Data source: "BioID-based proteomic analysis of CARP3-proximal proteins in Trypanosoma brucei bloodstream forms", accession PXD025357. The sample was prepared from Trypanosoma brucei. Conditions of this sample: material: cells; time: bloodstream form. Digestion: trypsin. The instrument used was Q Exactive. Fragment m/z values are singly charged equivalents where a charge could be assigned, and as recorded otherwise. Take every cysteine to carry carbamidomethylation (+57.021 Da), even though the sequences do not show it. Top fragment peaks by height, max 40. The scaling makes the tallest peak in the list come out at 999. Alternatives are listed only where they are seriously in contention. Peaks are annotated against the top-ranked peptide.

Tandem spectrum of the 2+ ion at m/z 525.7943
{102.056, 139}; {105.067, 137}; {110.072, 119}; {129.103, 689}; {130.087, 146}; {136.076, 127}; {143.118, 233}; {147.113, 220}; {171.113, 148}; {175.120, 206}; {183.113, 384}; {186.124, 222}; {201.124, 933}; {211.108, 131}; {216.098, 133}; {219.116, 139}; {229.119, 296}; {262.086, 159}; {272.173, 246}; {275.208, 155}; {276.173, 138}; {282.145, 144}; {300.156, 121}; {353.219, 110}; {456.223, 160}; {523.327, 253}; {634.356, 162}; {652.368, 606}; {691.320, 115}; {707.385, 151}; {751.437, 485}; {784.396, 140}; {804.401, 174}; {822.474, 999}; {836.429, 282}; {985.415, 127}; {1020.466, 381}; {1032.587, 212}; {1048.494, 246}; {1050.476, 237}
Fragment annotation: 102.056 (a1+); 129.103 (y1-H2O+); 130.087 (y1-NH3+); 143.118 (int(VA-CO)); 147.113 (y1+); 171.113 (int(VA)); 201.124 (a2+); 211.108 (b2-H2O+); 229.119 (b2+); 275.208 (y2+); 276.173 (int(FK)); 282.145 (b3-H2O+); 300.156 (b3+); 523.327 (y4+); 634.356 (y5-H2O+); 652.368 (y5+); 751.437 (y6+); 822.474 (y7+)
What it could be:
1. EVAVETFKK (confident, 99%)
Modifications: none
Elemental formula: C48H79N11O15
Theoretical neutral mass: 1049.5757 Da
Error: -1.6 ppm
Bond coverage: 6 of 8
Taxon: Trypanosoma brucei
Termini: one end was not made by the enzyme